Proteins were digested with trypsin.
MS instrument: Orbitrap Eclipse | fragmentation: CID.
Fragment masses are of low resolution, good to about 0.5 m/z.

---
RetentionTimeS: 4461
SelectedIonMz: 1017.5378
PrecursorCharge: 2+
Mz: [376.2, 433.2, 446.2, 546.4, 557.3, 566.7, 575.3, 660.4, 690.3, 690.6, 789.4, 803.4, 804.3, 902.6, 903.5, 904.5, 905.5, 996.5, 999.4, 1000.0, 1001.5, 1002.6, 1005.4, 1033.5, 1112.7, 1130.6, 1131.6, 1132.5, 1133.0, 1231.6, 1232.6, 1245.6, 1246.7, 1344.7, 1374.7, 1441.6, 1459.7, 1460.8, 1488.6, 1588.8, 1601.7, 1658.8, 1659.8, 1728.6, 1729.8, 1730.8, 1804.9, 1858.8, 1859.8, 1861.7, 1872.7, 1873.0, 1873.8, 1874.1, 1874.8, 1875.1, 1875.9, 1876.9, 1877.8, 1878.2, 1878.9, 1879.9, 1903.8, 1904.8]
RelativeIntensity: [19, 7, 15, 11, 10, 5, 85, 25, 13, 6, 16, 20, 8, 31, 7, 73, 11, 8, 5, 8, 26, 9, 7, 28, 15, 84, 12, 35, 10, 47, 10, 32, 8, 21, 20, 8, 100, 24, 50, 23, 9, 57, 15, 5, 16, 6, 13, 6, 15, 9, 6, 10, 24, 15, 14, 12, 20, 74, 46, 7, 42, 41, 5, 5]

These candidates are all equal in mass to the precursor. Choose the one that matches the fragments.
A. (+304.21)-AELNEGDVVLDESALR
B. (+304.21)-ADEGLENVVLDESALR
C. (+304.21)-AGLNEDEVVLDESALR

C: (+304.21)-AGLNEDEVVLDESALR.

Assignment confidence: 0.99
Fragment assignments: b11 at 1459.7, y5 at 575.3, y10 at 1130.6, b6 at 904.5, y15 at 1658.8, y13 at 1488.6, b9 at 1231.6, b8 at 1132.5, y11 at 1245.6, y8 at 902.6, b7 at 1033.5, y9 at 1001.5, b4 at 660.4, b11 isotope at 1460.8, b12 at 1588.8, b10 at 1344.7, y12 at 1374.7, y7 at 803.4, b1 at 376.2, b5 at 789.4, b14-NH3 at 1729.8, y10-H2O at 1112.7, b15 at 1859.8, y4 at 446.2, y15 isotope at 1659.8, y6 at 690.3, y10 isotope at 1131.6, b3 at 546.4, b6 isotope at 905.5, b9 isotope at 1232.6, y5-H2O at 557.3, y14 at 1601.7, y9 isotope at 1002.6, y7 isotope at 804.3, y11 isotope at 1246.7, y8 isotope at 903.5, a7 at 1005.4, b2 at 433.2, b14-NH3 isotope at 1730.8